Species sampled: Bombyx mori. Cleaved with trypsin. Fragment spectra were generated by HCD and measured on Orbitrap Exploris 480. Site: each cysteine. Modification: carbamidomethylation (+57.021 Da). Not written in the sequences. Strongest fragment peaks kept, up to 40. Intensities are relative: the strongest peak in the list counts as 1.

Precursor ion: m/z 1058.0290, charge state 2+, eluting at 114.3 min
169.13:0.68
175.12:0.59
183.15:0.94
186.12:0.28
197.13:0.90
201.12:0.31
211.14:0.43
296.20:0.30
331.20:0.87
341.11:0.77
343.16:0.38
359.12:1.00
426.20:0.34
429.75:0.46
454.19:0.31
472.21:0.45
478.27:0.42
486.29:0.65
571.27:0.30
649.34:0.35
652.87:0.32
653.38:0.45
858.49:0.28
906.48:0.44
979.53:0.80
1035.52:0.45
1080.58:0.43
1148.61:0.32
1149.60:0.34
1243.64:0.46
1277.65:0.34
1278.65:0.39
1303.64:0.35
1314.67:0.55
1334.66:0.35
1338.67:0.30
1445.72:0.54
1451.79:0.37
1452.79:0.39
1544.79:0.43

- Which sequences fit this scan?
  ENDIVVMAYTPFGSLFPSK
Reliability: almost certain, 99%

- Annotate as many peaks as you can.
  201.12 int. SL; 331.20 y3; 341.11 b3-H2O; 343.16 int. NDI; 359.12 b3; 454.19 b4-H2O; 472.21 b4; 478.27 y4; 571.27 b5; 649.34 y12-NH3++; 979.53 y9; 1080.58 y10; 1243.64 y11; 1314.67 y12; 1445.72 y13; 1544.79 y14